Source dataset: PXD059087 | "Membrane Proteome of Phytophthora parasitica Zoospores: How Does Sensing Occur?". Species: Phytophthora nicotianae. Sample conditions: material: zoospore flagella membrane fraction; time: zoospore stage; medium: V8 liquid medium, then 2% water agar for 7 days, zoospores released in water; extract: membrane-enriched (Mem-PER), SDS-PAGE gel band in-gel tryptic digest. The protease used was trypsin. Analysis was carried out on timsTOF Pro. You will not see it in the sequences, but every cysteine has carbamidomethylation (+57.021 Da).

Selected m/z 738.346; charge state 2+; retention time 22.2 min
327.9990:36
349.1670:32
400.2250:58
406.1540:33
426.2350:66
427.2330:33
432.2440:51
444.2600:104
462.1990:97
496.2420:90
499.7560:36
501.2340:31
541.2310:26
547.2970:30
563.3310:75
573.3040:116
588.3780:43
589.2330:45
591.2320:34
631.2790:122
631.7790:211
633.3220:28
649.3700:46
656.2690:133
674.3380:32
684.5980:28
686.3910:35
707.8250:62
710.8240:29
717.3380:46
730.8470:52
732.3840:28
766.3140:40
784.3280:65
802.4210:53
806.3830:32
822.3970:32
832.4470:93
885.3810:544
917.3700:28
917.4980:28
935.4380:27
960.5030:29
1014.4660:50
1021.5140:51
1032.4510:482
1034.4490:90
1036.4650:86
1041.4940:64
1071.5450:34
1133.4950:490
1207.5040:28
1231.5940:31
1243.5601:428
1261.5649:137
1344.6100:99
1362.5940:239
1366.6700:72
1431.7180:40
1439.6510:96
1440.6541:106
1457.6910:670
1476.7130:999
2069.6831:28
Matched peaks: 349.1670 y3 +SDK | 496.2420 y4 +F | 656.2690 y5 +C | 784.3280 y6 +Q | 885.3810 y7 +T | 1032.4510 y8 +F | 1133.4950 y9 +T | 1261.5649 y10 +Q | 631.2790 y10(2+) | 1362.5940 y11 +T | 766.3140 y6-H2O | 1243.5601 y10-H2O | 1344.6100 y11-H2O | 426.2350 b4-H2O | 573.3040 b5-H2O | 674.3380 b6-H2O | 802.4210 b7-H2O
Ranking:
  LTQTFTQCFSDK (0.99)
Modifications: only the fixed ones | Molecular formula: C64H98N16O22S | Intensity explained: 44% | Bond coverage: 9 of 11 | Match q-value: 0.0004 | Neutral mass: 1474.677 Da | Stretches of unproven order: S10-K12